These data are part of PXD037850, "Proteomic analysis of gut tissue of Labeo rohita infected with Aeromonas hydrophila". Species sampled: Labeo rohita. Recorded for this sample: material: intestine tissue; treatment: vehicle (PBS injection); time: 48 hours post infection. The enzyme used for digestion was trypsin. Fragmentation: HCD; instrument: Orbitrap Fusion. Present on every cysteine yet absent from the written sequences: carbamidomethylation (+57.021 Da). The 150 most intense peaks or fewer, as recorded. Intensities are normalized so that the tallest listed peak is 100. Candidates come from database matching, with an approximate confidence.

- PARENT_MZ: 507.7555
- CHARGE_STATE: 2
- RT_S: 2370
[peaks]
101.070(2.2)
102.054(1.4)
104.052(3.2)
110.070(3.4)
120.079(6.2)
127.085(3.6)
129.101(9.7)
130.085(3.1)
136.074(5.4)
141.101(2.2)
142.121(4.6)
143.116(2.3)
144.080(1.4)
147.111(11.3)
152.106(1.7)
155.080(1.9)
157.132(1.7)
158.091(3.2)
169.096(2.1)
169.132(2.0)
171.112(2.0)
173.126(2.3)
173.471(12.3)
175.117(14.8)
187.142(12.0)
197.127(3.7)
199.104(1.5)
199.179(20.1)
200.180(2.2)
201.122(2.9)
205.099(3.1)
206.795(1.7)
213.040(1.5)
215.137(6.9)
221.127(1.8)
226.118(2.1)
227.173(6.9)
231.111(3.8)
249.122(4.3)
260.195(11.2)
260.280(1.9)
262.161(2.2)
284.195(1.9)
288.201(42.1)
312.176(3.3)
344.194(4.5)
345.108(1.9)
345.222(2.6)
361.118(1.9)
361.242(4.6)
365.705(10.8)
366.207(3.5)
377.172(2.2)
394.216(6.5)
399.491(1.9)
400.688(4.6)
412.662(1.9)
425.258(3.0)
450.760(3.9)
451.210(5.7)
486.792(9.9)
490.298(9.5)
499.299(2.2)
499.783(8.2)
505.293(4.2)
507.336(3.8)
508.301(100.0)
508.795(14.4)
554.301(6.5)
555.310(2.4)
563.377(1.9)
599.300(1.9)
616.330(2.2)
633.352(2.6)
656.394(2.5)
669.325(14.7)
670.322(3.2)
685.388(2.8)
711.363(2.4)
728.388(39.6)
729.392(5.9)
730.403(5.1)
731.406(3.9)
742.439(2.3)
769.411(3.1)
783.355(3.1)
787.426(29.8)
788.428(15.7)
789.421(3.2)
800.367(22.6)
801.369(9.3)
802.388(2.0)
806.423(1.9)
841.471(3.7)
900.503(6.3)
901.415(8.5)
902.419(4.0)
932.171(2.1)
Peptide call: LTMDELHR (99%)
Formula: C42H71N13O14S
Error: +0.0 ppm
Intensity explained: 20%
Bond coverage: 7 of 7
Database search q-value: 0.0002
Neutral mass: 1013.496 Da
Interpreted peaks: 175.117 [y1], 312.176 [y2], 425.258 [y3], 554.301 [y4], 669.325 [y5], 800.367 [y6], 400.688 [y6++], 901.415 [y7], 451.210 [y7++], 215.137 [b2], 158.091 [y1-NH3], 197.127 [b2-H2O], 187.142 [a2], 102.054 [imm. E], 104.052 [imm. M], 110.070 [imm. H], 670.322 [y5 M+1], 801.369 [y6 M+1], 902.419 [y7 M+1]
Likely also present: ILGPQGSTIK, charge 2, m/z 507.30; its peaks: 147.111 [y1], 227.173 [b2], 260.195 [y2], 284.195 [b3], 361.242 [y3], 505.293 [y5], 633.352 [y6], 730.403 [y7], 787.426 [y8], 900.503 [y9]